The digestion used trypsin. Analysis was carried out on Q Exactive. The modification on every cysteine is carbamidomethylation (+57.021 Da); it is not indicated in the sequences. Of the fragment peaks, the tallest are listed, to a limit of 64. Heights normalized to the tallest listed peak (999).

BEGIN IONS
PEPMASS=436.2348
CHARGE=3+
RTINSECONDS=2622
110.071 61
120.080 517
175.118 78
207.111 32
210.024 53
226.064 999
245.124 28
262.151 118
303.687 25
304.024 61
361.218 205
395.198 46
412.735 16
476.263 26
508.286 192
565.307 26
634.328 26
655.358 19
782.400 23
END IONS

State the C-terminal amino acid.
R, that is, arginine.

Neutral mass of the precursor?
Evaluating 3 × (m/z − 1.00728) gives 1305.683 Da.

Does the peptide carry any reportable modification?
No, none to report.

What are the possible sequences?
GIHSVASFFVSR (very strong, 99%)

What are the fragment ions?
m/z 110.071: imm H
m/z 120.080: imm F
m/z 175.118: y1
m/z 245.124: y2-NH3
m/z 262.151: y2
m/z 361.218: y3
m/z 395.198: b4
m/z 476.263: b5-H2O
m/z 508.286: y4
m/z 565.307: b6
m/z 634.328: b7-H2O
m/z 655.358: y5

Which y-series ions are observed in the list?
y1, y2, y3, y4 and y5.

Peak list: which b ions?
b4 and b6.

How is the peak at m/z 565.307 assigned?
The peak at m/z 565.307 is assigned to b6, which represents the first 6 residues (GIHSVA), charge 1+.